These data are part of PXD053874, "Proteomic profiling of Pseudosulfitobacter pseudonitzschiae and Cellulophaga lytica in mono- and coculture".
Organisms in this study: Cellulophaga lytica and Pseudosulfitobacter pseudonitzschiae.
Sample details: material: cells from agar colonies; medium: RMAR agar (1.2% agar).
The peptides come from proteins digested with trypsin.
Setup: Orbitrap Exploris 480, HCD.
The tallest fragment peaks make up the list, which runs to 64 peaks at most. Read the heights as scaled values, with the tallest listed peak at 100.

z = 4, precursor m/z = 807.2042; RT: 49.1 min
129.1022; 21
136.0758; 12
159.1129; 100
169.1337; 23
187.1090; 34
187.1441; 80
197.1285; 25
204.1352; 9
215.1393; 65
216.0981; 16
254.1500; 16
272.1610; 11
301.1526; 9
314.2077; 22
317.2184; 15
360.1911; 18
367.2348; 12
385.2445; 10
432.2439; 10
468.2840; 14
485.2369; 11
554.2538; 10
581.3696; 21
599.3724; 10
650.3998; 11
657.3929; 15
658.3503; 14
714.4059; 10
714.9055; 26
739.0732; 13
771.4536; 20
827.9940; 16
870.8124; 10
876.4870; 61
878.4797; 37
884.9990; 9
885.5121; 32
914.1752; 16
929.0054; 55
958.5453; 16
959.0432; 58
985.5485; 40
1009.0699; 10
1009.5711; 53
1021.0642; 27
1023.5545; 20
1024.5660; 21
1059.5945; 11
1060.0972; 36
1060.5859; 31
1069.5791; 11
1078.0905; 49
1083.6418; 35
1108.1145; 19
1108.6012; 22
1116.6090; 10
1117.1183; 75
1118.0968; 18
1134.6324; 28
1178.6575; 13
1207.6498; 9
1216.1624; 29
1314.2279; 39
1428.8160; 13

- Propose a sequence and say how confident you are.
  TLVATLPVYLNALTGNGVHLVTVNDYLAKR
Estimated probability: 99%

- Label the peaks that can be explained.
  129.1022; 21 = none
136.0758; 12 = imm. Y
159.1129; 100 = none
169.1337; 23 = none
187.1090; 34 = none
187.1441; 80 = a2
197.1285; 25 = b2-H2O
204.1352; 9 = none
215.1393; 65 = b2
216.0981; 16 = none
254.1500; 16 = internal VAT-H2O
272.1610; 11 = internal VAT
301.1526; 9 = none
314.2077; 22 = b3
317.2184; 15 = none
360.1911; 18 = internal PVY
367.2348; 12 = b4-H2O
385.2445; 10 = b4
432.2439; 10 = none
468.2840; 14 = b5-H2O
485.2369; 11 = none
554.2538; 10 = none
581.3696; 21 = b6-H2O
599.3724; 10 = b6
650.3998; 11 = y5
657.3929; 15 = none
658.3503; 14 = none
714.4059; 10 = none
714.9055; 26 = y12++
739.0732; 13 = none
771.4536; 20 = none
827.9940; 16 = none
870.8124; 10 = none
876.4870; 61 = y24+++
878.4797; 37 = y16++
884.9990; 9 = none
885.5121; 32 = none
914.1752; 16 = y25+++
929.0054; 55 = y17++
958.5453; 16 = none
959.0432; 58 = b19-H2O++
985.5485; 40 = y18++
1009.0699; 10 = none
1009.5711; 53 = none
1021.0642; 27 = y19++
1023.5545; 20 = none
1024.5660; 21 = b20++
1059.5945; 11 = none
1060.0972; 36 = none
1060.5859; 31 = none
1069.5791; 11 = y20-NH3++
1078.0905; 49 = y20++
1083.6418; 35 = none
1108.1145; 19 = none
1108.6012; 22 = none
1116.6090; 10 = none
1117.1183; 75 = none
1118.0968; 18 = none
1134.6324; 28 = y21++
1178.6575; 13 = y10
1207.6498; 9 = y22-NH3++
1216.1624; 29 = y22++
1314.2279; 39 = y24++
1428.8160; 13 = y12
Likely interfering peptide: SVNTTFDLLDTKPLQSIIDLGK, charge 3, m/z 806.78; its peaks: b2 187.1090, y2 204.1352, b3 301.1526, y3 317.2184, y4 432.2439, y10 1083.6418